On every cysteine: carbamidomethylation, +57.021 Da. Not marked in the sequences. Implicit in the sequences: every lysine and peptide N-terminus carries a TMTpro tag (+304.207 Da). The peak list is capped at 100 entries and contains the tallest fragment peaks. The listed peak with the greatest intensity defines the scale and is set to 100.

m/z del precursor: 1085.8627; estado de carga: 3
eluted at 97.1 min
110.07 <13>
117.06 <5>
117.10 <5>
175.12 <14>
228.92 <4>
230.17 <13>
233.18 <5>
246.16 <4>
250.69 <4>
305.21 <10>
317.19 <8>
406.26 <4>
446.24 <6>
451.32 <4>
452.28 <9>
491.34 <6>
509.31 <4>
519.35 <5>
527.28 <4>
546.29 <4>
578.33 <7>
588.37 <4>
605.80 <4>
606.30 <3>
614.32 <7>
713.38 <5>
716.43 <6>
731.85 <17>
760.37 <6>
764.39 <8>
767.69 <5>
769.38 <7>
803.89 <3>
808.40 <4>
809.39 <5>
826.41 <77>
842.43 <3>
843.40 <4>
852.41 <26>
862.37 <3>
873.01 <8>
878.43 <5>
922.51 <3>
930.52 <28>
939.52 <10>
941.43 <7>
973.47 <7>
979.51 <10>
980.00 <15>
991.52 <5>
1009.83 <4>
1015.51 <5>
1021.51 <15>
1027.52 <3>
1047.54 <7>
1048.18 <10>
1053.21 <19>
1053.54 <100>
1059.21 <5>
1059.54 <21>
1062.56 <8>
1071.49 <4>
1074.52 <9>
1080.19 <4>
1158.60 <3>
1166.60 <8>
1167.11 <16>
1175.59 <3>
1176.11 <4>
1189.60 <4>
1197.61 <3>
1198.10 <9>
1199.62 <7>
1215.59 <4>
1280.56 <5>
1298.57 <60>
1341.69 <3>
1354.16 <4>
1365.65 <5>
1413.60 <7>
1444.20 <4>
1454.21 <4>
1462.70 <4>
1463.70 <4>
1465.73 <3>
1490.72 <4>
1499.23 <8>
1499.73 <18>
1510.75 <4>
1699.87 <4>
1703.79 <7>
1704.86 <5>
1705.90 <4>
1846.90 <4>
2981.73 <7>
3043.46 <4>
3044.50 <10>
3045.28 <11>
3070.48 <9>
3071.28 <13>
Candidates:
* FGS[Phospho]ADNIAHLKDPMEDGPPEEAAR	0.99
Chemical formula: C125[13C]14H218N33[15N]4O48PS | Precursor mass error: +3.0 ppm | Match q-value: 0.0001 | Source protein: Transmembrane and coiled-coil domains protein 2 (Tmcc2, Q80W04) | Protein's organism: Mus musculus | Precursor neutral mass: 3254.566 Da
Labelled peaks: y_1 +R (175.12) | y_2 +A (246.16) | y_3 +A (317.19) | y_4 +E (446.24) | y_7 +PPE (769.38) | y_8 +G (826.41) | y_9 +D (941.43) | y_12 +PME (1298.57) | y_13 +D (1413.60) | y_15++ +LK (980.00) | y_19++ (1197.61) | b_1 +F (452.28) | b_2 +G (509.31) | b_5 +S[Phospho]AD (862.37) | b_12++ (979.51) | b_16++ (1215.59) | y_8-H2O (808.40) | y_8-NH3 (809.39) | b_3-H3PO4 (578.33) | b_5-H3PO4 (764.39) | b_6-H3PO4 (878.43) | b_7-H3PO4 (991.52) | b_7-H2O (1071.49) | b_8-H3PO4 (1062.56) | b_9-H3PO4 (1199.62) | b_9-NH3 (1280.56) | b_11-H3PO4++ (873.01) | b_12-H3PO4++ (930.52) | b_16-H3PO4++ (1166.60) | p-H3PO4+++ (1053.21) | p-NH3+++ (1080.19) | H immonium (110.07) | tag ion (305.21) | b_16-H3PO4++ isotope (1167.11) | y_19++ isotope (1198.10)

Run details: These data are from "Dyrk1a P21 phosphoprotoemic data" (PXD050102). The specimen is from Mus musculus. Experimental condition: material: whole brain; time: postnatal day 21; extract: phosphopeptide immunoaffinity enrichment. The proteins were cleaved with trypsin. How were the spectra acquired? On Orbitrap Fusion, using HCD.